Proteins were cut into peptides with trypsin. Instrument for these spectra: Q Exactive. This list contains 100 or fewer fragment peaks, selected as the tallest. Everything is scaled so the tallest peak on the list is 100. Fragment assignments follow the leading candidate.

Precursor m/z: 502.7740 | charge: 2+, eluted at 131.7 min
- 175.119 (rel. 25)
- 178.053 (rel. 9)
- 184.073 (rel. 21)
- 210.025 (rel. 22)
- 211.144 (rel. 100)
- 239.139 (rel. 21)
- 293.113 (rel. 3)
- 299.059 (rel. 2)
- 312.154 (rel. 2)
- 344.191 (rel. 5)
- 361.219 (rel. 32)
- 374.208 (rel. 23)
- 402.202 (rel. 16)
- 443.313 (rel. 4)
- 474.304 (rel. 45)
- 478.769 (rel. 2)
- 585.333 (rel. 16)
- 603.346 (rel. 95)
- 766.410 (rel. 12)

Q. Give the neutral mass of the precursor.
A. It is 1003.533 Da, since (m/z − 1.00728) × 2 gives that value.

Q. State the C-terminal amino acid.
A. R, arginine.

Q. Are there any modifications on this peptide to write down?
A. No, none.

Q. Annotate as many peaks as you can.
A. 175.119 y1, 344.191 y3-17, 361.219 y3, 402.202 b4, 474.304 y4, 585.333 y5-18, 603.346 y5

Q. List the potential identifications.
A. VTSNEISVR [very likely, 95%]

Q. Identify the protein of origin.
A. LOW QUALITY PROTEIN: dynein axonemal heavy chain 6 (LOC106611348, A0ABM3FC77), residues 3584 to 3592.